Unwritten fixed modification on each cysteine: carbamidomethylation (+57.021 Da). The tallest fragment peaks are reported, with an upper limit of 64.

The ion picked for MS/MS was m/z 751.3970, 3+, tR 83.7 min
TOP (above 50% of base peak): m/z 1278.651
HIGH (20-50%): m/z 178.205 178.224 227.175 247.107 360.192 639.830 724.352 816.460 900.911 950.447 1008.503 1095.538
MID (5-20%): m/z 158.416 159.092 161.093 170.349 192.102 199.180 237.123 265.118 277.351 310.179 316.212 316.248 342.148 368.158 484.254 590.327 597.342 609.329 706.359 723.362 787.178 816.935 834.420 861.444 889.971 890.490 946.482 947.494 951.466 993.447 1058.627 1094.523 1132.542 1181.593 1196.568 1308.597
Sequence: YTIVQQQIPSFLQKMADK(+114.04) [possible, 55%] or YTIVQQQIPSFLQK(+114.04)MADK [unlikely, 30%]
Neutral mass: 2251.169 Da
Assignments (best match):
* 1278.65 = y10
* 639.83 = y10 2+
* 360.19 = b3-H2O
* 247.11 = b2-H2O
* 834.42 = y6
* 947.49 = y7
* 265.12 = b2
* 706.36 = y5
* 237.12 = a2
* 861.44 = b7
* 484.25 = int(VQQQ)
* 1181.59 = y9

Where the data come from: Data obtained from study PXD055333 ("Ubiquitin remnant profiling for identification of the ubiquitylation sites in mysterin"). Sampled organism(s): Homo sapiens. Recorded for this sample: strain: HEK293T; material: cells; genotype: mysterin RING finger mutant (H4014N) overexpression; extract: K-ε-GG ubiquitin remnant peptide enrichment. The digesting enzyme was trypsin. Instrument used: Orbitrap Fusion Lumos. Fragmentation used: HCD.